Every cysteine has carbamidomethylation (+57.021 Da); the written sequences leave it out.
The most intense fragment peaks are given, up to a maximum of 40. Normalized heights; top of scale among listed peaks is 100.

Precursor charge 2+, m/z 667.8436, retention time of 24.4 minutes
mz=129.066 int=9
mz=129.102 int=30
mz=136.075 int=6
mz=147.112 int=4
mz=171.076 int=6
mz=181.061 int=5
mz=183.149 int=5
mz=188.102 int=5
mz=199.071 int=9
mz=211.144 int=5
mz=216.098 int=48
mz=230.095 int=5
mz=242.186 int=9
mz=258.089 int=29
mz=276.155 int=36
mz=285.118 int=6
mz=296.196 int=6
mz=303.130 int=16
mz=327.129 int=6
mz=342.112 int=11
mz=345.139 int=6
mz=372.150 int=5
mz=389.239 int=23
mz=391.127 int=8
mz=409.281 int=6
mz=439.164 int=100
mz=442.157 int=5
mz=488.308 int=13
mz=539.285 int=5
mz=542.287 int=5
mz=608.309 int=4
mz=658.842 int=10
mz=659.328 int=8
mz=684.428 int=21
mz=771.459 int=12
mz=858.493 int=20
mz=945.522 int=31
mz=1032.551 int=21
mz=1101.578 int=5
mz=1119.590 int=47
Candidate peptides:
1. TNSSSSSPVVLKE [0.99]
Mods: none
Mass error: +0.1 ppm
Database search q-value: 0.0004
Measured neutral mass: 1333.673 Da
Termini: one end was not made by the enzyme
Peaks accounted for:
- 216.098: b2
- 1119.590: y11
- 276.155: y2
- 945.522: y9
- 389.239: y3
- 684.428: y6
- 1032.551: y10
- 858.493: y8
- 303.130: b3
- 488.308: y4
- 771.459: y7
- 658.842: p-H2O(2+)
- 242.186: internal LK
- 199.071: b2-NH3
- 659.328: p-NH3(2+)
- 409.281: internal PVVL
- 285.118: b3-H2O
- 296.196: internal PVV
- 372.150: b4-H2O
- 1101.578: y11-H2O
- 188.102: a2
- 608.309: y12-H2O(2+)

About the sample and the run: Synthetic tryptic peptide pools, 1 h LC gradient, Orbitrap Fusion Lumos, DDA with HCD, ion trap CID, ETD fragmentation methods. The sample: run type: standard; material: synthetic tryptic peptide pool. Frag. method: HCD. The peptides are synthetic standards.